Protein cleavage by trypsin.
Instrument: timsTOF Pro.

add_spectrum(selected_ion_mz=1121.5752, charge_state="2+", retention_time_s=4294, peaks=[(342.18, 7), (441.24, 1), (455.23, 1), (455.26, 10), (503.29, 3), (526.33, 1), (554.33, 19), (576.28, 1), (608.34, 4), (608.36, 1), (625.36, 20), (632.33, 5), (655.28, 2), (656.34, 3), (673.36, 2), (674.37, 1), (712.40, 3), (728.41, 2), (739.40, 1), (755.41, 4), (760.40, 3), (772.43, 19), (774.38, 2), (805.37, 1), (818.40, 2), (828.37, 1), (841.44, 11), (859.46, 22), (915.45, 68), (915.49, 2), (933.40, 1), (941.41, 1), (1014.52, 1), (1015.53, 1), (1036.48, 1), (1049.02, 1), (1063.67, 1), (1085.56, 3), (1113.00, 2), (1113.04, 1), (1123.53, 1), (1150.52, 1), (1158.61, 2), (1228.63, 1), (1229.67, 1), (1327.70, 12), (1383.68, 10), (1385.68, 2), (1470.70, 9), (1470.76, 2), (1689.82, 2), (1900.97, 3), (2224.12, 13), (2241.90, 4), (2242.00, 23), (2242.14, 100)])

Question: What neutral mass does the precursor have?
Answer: 2241.136 Da, the result of (m/z minus 1.00728) times 2.

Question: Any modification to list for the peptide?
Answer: Negative.

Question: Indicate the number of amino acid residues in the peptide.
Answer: 21 amino acid residues.

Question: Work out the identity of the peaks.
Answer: y4 503.29; y5 632.33; y7 818.40; y8 915.45; y9 1014.52; y10 1085.56; y13 1383.68; y14 1470.70; y18 1900.97; b3 342.18; b4 455.26; b5 554.33; b6 625.36; b7 772.43; b8 859.46; b12 1228.63; b13 1327.70; b6-NH3 608.34; b7-NH3 755.41; a5 526.33; parent 2242.14

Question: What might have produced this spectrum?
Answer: {"NQVLVAFSPSNAVPGEENTLR": 0.99}

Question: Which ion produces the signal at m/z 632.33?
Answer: m/z 632.33 is labelled y5, which refers to the last 5 residues (ENTLR), charge 1+.

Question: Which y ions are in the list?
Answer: y4, y5, y7, y8, y9, y10, y13, y14 and y18.

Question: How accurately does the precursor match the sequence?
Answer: The m/z calculates to 1121.5768, so the error is -1.4 ppm.